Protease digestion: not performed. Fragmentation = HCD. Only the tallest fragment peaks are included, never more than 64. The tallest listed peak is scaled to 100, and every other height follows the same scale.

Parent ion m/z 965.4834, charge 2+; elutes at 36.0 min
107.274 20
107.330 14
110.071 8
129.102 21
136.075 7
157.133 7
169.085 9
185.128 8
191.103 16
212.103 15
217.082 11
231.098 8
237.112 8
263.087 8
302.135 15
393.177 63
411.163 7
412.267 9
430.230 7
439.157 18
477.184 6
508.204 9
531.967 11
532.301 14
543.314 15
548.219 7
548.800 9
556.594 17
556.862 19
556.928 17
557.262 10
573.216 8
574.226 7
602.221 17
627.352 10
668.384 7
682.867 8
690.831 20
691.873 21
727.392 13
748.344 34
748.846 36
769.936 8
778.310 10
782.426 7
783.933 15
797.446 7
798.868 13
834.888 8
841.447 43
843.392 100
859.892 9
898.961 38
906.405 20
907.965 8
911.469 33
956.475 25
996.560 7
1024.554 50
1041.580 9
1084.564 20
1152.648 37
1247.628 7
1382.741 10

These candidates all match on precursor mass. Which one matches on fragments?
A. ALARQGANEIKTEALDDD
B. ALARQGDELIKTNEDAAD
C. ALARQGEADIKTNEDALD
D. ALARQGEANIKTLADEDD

A, which is ALARQGANEIKTEALDDD. The matched b and y ions number 18 for A, 3 for B, 3 for C and 10 for D.

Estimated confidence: 0.99
Fragment annotation: [(1024.554, "b10"), (841.447, "b16++"), (898.961, "b17++"), (1152.648, "b11"), (911.469, "b9"), (956.475, "parent-H2O++"), (691.873, "b13++"), (906.405, "y8"), (783.933, "b15++"), (302.135, "internal TEA"), (727.392, "b14++"), (1382.741, "b13"), (778.310, "y7"), (627.352, "b12++"), (412.267, "b4"), (185.128, "b2"), (682.867, "b13-H2O++"), (548.219, "y5"), (430.230, "internal KTEA"), (996.560, "a10"), (782.426, "b8"), (668.384, "b7"), (157.133, "a2"), (477.184, "y4")]